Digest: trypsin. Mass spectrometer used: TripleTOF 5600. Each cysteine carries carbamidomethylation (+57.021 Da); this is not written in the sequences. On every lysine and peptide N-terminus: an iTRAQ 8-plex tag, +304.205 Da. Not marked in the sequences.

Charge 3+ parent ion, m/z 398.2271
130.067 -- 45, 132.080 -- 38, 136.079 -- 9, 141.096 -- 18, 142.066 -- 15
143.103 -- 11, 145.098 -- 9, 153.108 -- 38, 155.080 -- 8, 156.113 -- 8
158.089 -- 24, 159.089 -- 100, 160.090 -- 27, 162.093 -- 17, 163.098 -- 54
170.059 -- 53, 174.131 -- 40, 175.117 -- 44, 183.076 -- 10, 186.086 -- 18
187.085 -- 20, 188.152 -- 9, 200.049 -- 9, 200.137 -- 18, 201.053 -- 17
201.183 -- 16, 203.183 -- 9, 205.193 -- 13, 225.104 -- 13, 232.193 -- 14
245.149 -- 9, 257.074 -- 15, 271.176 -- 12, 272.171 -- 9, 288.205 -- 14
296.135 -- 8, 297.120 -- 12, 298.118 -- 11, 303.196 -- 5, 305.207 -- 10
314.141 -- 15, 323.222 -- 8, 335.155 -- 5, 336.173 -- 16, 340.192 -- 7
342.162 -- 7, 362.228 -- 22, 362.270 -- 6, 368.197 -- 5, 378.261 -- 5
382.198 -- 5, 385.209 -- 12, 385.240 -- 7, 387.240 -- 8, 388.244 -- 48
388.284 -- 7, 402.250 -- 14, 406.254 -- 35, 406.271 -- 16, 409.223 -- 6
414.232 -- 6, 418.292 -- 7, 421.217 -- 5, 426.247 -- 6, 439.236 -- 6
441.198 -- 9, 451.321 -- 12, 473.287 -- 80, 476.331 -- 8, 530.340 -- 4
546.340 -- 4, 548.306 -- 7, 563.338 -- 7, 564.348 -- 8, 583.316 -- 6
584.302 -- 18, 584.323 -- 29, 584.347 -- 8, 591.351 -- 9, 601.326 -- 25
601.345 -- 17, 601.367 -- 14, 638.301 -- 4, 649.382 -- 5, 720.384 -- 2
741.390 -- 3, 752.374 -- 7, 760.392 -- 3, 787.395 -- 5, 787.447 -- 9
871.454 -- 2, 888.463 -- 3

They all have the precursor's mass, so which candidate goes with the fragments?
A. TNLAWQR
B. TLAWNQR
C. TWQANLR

Which one? C, TWQANLR.

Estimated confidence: confident, 99%
Fragment annotation: 159.089 -> immonium W, 473.287 -> y4, 175.117 -> y1, 406.254 -> b1, 584.323 -> y5-NH3, 601.345 -> y5, 288.205 -> y2, 402.250 -> y3, 271.176 -> y2-NH3, 564.348 -> a2, 378.261 -> a1, 888.463 -> b5-NH3